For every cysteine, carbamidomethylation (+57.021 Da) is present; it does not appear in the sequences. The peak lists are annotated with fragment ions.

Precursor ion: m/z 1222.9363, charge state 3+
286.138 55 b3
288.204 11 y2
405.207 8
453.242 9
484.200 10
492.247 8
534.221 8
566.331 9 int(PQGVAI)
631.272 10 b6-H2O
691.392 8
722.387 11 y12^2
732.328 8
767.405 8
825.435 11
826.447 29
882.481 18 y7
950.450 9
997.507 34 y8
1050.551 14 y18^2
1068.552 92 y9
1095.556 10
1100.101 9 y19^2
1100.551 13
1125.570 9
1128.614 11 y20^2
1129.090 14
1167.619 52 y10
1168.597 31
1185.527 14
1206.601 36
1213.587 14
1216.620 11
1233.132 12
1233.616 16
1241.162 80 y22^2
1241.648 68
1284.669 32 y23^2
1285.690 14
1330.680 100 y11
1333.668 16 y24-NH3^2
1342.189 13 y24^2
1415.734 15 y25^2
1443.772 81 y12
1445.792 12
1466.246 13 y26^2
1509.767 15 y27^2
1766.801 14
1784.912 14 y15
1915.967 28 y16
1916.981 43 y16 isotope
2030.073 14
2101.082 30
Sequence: DGIFSESTFN[+0.9840]SPQGVAIMNNIIYVADTENHLIR
Confidence: low
Also possible: DGIFSESTFNSPQGVAIMN[+0.9840]NIIYVADTENHLIR [very low]; DGIFSESTFNSPQ[+0.9840]GVAIMNNIIYVADTENHLIR [very low]; DGIFSESTFNSPQGVAIMNN[+0.9840]IIYVADTENHLIR [very low]
Protein's organism: Homo sapiens
Neutral mass: 3665.787 Da

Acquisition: The biological material was derived from Homo sapiens. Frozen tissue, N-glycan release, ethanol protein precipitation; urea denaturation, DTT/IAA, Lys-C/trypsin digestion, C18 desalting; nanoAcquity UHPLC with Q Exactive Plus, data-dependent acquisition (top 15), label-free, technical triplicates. Conditions of this sample: material: lung tissue; clinical group: lung adenocarcinoma tumor; method: nanoLC-MS/MS, Q Exactive Plus, data-dependent, label-free. Proteins were digested with trypsin. Method used for fragmentation: HCD.